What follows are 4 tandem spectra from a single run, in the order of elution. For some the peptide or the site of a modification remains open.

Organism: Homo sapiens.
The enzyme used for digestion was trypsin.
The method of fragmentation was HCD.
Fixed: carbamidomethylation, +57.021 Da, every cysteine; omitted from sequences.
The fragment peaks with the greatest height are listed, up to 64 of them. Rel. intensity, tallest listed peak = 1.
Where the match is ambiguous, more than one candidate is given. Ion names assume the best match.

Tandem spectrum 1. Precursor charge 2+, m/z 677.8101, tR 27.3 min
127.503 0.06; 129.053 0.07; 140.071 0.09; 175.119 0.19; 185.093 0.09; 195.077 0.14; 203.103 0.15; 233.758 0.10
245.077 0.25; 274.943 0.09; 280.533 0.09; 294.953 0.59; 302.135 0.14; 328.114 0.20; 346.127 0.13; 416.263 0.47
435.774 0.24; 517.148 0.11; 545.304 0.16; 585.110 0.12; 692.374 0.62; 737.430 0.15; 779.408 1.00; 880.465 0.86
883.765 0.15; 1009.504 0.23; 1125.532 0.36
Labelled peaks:
  175.119 y1+
  416.263 y4+
  545.304 y5+
  692.374 y6+
  779.408 y7+
  880.465 y8+
  1009.504 y9+
  346.127 b3+
  328.114 b3-H2O+
  203.103 a2+
  245.077 internal N[Deamidated]E
Proposed peptides: {"ETN[Deamidated]ETSFEAGIR": "confident"}
Elemental formula: C56H87N15O24
Backbone bonds with an ion: 7 of 11

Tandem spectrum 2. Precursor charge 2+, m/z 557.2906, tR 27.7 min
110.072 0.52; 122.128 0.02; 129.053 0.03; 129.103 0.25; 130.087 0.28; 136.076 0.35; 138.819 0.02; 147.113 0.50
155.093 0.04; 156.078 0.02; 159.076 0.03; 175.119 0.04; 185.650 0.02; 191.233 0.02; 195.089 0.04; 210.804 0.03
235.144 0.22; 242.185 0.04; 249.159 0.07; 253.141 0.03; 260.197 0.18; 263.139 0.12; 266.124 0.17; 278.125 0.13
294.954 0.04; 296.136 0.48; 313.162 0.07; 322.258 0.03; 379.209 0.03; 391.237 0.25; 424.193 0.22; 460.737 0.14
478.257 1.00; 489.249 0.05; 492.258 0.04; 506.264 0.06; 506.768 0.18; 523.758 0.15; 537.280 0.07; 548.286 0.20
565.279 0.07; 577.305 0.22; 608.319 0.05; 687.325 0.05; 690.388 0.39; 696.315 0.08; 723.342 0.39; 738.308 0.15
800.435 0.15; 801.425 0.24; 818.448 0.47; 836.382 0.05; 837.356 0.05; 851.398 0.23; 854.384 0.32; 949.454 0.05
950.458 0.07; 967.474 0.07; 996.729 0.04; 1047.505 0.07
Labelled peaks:
  147.113 y1+
  260.197 y2+
  391.237 y3+
  506.264 y4+
  577.305 y5+
  690.388 y6+
  818.448 y7+
  478.257 y8++
  506.768 y9++
  159.076 b2+
  296.136 b3+
  424.193 b4+
  537.280 b5+
  608.319 b6+
  723.342 b7+
  854.384 b8+
  967.474 b9+
  129.103 y1-H2O+
  130.087 y1-NH3+
  242.185 y2-H2O+
  800.435 y7-H2O+
  801.425 y7-NH3+
  278.125 b3-H2O+
  836.382 b8-H2O+
  837.356 b8-NH3+
  949.454 b9-H2O+
  548.286 precursor-H2O++
  195.089 internal GH
  266.124 internal HQ
  379.209 internal HQL
  110.072 imm H
Proposed peptides: {"TGHQLADMLK": "confident"}
Elemental formula: C47H80N14O15S
Backbone bonds with an ion: 9 of 9

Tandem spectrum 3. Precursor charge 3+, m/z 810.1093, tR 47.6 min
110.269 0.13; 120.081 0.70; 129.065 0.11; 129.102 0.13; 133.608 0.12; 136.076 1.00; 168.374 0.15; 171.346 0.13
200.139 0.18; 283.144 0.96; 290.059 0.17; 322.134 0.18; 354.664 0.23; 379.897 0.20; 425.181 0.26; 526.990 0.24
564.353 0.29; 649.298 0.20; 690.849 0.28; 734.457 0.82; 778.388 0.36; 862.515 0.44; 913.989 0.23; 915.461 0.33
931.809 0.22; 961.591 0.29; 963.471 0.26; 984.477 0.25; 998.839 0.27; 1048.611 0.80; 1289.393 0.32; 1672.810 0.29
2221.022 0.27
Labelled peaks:
  564.353 y4+
  734.457 y6+
  862.515 y7+
  961.591 y8+
  1048.611 y9+
  690.849 b13++
  120.081 imm F
  136.076 imm Y
Proposed peptides: {"SDGIRGLYQGFSVSVQGIIIYR": "possible"}

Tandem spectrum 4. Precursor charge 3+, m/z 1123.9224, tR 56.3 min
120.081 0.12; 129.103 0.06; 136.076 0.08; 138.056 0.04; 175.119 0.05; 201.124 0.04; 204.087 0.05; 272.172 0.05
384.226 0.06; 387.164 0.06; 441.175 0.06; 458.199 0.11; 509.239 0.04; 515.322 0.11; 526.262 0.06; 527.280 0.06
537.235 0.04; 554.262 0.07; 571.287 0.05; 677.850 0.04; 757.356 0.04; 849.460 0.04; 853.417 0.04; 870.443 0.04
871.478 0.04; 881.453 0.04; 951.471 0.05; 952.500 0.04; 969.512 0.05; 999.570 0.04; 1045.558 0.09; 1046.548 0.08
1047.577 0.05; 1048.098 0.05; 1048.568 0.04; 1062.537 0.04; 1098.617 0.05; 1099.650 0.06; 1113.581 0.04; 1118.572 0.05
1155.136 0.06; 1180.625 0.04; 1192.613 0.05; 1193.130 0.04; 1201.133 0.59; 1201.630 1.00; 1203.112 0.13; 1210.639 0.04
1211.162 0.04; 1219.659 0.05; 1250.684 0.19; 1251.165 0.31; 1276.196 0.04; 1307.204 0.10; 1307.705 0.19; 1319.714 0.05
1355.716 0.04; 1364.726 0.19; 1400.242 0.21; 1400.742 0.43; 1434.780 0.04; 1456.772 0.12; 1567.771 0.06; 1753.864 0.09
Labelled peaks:
  175.119 y1+
  272.172 y2+
  1045.558 y19++
  1201.133 y22++
  1250.684 y23++
  1307.204 y24++
  1364.726 y25++
  1400.242 y26++
  1456.772 y27++
  387.164 b4+
  458.199 b5+
  571.287 b6+
  757.356 b8+
  870.443 b9+
  969.512 b10+
  384.226 y7-H2O++
  1192.613 y22-NH3++
  1355.716 y25-H2O++
  441.175 b5-NH3+
  554.262 b6-NH3+
  853.417 b9-NH3+
  951.471 b10-H2O+
  1048.568 b11-H2O+
  136.076 imm Y
  1201.630 y22++ 13C
  1307.705 y24++ 13C
  1400.742 y26++ 13C
Proposed peptides: {"ASNNALADLVPVDVVVNMSLAAAWYSGVNRPR": "probable"}
Elemental formula: C148H237N43O45S
Backbone bonds with an ion: 10 of 31